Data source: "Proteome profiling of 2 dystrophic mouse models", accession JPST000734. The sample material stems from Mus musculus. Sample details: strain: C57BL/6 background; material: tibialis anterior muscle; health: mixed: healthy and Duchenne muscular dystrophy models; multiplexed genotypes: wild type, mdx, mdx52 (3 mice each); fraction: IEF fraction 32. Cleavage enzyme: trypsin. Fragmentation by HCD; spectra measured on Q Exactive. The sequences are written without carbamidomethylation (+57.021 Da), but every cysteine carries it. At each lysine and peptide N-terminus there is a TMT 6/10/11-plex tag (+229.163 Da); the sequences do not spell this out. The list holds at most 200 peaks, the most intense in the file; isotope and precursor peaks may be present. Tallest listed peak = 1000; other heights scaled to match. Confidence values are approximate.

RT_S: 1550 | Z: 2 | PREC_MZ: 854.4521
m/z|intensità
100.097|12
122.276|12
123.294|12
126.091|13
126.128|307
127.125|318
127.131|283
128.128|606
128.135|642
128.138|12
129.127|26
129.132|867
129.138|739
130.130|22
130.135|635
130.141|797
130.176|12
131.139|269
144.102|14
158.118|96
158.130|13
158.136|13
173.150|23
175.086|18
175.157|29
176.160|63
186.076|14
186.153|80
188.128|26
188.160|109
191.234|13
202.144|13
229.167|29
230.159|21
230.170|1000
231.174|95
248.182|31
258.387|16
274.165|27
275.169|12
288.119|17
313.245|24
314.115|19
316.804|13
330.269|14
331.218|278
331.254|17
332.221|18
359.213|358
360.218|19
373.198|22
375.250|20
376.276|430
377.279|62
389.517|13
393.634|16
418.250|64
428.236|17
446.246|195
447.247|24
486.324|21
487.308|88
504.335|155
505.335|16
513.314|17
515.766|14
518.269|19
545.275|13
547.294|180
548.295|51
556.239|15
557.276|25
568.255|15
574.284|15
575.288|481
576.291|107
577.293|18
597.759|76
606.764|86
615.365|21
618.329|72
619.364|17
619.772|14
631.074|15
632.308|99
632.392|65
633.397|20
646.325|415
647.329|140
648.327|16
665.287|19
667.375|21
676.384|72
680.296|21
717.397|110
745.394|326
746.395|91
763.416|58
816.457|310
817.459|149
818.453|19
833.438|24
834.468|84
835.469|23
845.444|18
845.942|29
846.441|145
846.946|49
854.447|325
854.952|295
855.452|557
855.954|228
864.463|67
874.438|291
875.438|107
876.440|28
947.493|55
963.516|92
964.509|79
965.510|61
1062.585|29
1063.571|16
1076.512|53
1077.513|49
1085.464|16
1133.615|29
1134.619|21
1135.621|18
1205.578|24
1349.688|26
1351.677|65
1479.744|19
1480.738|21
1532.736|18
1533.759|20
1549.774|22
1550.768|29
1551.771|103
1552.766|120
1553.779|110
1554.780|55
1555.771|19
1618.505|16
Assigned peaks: 126.128 (tag reporter); 127.125 (tag reporter); 127.131 (tag reporter); 128.128 (tag reporter); 128.135 (tag reporter); 128.138 (tag reporter); 129.127 (tag reporter); 129.132 (tag reporter); 129.138 (tag reporter); 130.130 (tag reporter); 130.135 (tag reporter); 130.141 (tag reporter); 131.139 (tag reporter); 230.170 (intact tag); 231.174 (intact tag iso1); 288.119 (SEA internal); 331.218 (a1); 332.221 (a1 iso1); 359.213 (b1); 360.218 (b1 iso1); 376.276 (y1); 377.279 (y1 iso1); 418.250 (a2); 428.236 (b2-H2O); 446.246 (b2); 447.247 (b2 iso1); 486.324 (y2-H2O); 487.308 (y2-NH3); 504.335 (y2); 505.335 (y2 iso1); 547.294 (a3); 548.295 (a3 iso1); 557.276 (b3-H2O); 575.288 (b3); 576.291 (b3 iso1); 577.293 (b3 iso2); 615.365 (y3-NH3); 618.329 (a4); 632.392 (y3); 633.397 (y3 iso1); 646.325 (b4); 647.329 (b4 iso1); 648.327 (b4 iso2); 717.397 (a5); 745.394 (b5); 746.395 (b5 iso1); 816.457 (y4-H2O); 817.459 (y4-H2O iso1); 834.468 (y4); 835.469 (y4 iso1); 845.444 (prec-H2O²⁺); 845.942 (prec-NH3²⁺); 846.441 (a6); 854.447 (prec²⁺); 854.952 (prec²⁺ iso1); 855.452 (prec²⁺ iso2); 855.954 (prec²⁺ iso3); 874.438 (b6); 875.438 (b6 iso1); 876.440 (b6 iso2); 963.516 (y5); 1062.585 (y6); 1076.512 (b7); 1077.513 (b7 iso1); 1133.615 (y7); 1134.619 (y7 iso1); 1135.621 (y7 iso2); 1349.688 (y9)
Matches:
* ESEAVEW(ox)QQK 0.90
Error: +0.9 ppm | Explained intensity: 84% | Bonds covered: 9 of 9 | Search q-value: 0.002 | Protein's organism: Mus musculus | Neutral mass: 1706.890 Da | Residues the ladder does not order: none